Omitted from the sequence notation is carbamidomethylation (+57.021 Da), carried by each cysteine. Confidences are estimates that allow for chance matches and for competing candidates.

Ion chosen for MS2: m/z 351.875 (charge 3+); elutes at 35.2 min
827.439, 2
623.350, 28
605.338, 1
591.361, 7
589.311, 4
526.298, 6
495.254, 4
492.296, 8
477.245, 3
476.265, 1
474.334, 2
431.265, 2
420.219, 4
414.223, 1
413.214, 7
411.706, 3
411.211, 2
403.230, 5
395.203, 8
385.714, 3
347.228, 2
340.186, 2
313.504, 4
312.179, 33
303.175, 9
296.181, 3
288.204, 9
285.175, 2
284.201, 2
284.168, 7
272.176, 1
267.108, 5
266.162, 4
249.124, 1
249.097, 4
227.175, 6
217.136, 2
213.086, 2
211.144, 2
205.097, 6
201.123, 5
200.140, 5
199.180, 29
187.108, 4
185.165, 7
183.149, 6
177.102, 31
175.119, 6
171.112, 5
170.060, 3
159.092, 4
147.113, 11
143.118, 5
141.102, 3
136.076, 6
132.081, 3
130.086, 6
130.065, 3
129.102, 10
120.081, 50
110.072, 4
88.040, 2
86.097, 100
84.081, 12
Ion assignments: immonium K-NH3 84.081 | immonium L/I 86.097 | immonium H 110.072 | immonium F 120.081 | y1-H2O+ 129.102 | y1-NH3+ 130.086 | internal LG-CO 143.118 | y1+ 147.113 | internal LG 171.112 | internal GF-CO 177.102 | internal PI-CO 183.149 | a2+ 199.180 | internal GF 205.097 | internal PI 211.144 | b2+ 227.175 | internal EH-H2O 249.097 | y2-H2O+ 266.162 | internal EH 267.108 | y2+ 284.168 | y5-H2O++ 303.175 | y5++ 312.179 | internal PIE 340.186 | y6++ 385.714 | y3-H2O+ 395.203 | y3+ 413.214 | y7++ 414.223 | b4+ 431.265 | internal PIEH 477.245 | y4+ 526.298 | y5-H2O+ 605.338 | y5+ 623.350 | y7+ 827.439
Candidate peptides: {"LLGFPIEHK": 0.99}
Intensity explained: 78% | Bond coverage: 7 of 8 | Organism: Psylliodes chrysocephalus

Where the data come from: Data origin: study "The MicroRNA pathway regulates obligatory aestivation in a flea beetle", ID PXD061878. The sample material stems from Psylliodes chrysocephalus. Sample details: material: whole body, adult females (pool of 4). The digest was prepared with trypsin. MS2 spectra: HCD, acquired on Q Exactive.